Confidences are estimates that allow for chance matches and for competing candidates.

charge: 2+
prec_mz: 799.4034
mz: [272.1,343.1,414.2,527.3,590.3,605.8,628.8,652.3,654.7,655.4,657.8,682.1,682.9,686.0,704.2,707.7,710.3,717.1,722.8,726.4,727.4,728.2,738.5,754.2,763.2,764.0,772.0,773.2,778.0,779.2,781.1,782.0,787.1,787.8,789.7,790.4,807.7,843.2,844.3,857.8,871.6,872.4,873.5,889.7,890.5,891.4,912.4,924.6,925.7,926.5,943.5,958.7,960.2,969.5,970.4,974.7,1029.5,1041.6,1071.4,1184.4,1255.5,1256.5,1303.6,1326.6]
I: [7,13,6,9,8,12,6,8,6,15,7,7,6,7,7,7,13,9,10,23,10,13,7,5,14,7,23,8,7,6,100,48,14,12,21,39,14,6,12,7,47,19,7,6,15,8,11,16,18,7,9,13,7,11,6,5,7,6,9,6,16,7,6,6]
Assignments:
y(3): 343.1
y(4): 414.2
y(5): 527.3
y(7): 655.4
y(8): 726.4
y(9): 912.4
y(10): 969.5
b(9): 943.5
b(11): 1071.4
b(12): 1184.4
b(13): 1255.5
b(14): 1326.6
parent-H2O++: 790.4
y(8) isotope: 727.4
y(10) isotope: 970.4
b(13) isotope: 1256.5
Peptide: VEAEEAGWAGALAAPR
Certainty: 0.99
Calculated mass: 1596.7896 Da; Species: Chlamydomonas reinhardtii

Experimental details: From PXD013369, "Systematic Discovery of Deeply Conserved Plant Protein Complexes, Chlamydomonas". Sample source (organism): Chlamydomonas reinhardtii. Sample conditions: run type: fraction series; strain: UTEX 2337 (cell wall-less); material: whole cells; extract: nuclear extract (CelLytic PN kit); method: size exclusion fractionation (BioSep-SEC-s4000), Orbitrap Fusion; fraction: 14. Proteolysis was carried out with trypsin. Expect fragment mass errors of up to 0.5 m/z.